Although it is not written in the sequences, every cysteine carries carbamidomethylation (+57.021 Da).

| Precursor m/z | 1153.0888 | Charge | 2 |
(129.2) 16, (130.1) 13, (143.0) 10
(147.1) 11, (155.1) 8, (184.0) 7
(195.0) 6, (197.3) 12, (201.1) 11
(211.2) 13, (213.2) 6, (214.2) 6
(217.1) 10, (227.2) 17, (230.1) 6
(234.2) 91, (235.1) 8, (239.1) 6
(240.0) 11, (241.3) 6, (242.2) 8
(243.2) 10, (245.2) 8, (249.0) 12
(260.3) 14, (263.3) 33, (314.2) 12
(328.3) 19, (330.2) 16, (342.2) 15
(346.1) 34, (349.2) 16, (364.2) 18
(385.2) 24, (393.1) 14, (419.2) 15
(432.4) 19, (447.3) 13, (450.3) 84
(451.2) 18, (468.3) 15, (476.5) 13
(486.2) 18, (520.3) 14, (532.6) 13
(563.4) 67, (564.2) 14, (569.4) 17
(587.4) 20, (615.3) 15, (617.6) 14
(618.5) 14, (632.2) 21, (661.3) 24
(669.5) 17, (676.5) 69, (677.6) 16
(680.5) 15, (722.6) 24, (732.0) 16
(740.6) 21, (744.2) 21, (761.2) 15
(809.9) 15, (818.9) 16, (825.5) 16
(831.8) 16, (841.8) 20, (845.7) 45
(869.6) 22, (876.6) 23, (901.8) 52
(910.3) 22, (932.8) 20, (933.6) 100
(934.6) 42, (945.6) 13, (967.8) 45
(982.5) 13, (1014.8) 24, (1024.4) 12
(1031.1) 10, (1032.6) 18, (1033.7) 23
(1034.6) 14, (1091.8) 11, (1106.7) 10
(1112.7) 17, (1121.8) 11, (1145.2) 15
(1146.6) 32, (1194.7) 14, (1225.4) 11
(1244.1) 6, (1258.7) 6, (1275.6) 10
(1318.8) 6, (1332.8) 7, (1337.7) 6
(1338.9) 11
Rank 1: VGIDM[Oxidation]TAGGNVQNVGSILLTDSK
Probability: 99%
Chemical formula: C96H165N27O36S | Monoisotopic mass: 2304.1631 Da | Error: -0.0 ppm | Explained intensity: 34% | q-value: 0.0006 | Protein match: Rhodanese domain-containing protein (FOXG_17741, A0A0J9UG34) | Residues: 380-402 | Species: Fusarium oxysporum | Measured neutral mass: 2304.163 Da
Peak assignments: 129.2 (a(2) or y(1)-H2O) | 147.1 (y(1)) | 234.2 (y(2)) | 242.2 (a(3)) | 349.2 (y(3)) | 385.2 (b(4)) | 450.3 (y(4)) | 451.2 (y(4) 13C) | 563.4 (y(5)) | 564.2 (y(5) 13C) | 615.3 (b(6)-H2O) | 676.5 (y(6)) | 677.6 (y(6) 13C) | 876.6 (y(8)) | 933.6 (y(9)) | 934.6 (y(9) 13C) | 1032.6 (y(10)) | 1146.6 (y(11))

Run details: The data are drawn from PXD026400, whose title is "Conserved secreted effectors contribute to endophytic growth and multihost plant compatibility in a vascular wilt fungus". Sampled organism(s): Fusarium oxysporum f. sp. lycopersici 4287. Sample conditions: strain: 4287; extract: secreted proteins, 3 kDa cutoff concentrate, in-gel trypsin digest. Proteolytic enzyme: trypsin. The instrument was LTQ Orbitrap Elite. Fragments were measured at unit resolution, so match them within 0.5 m/z.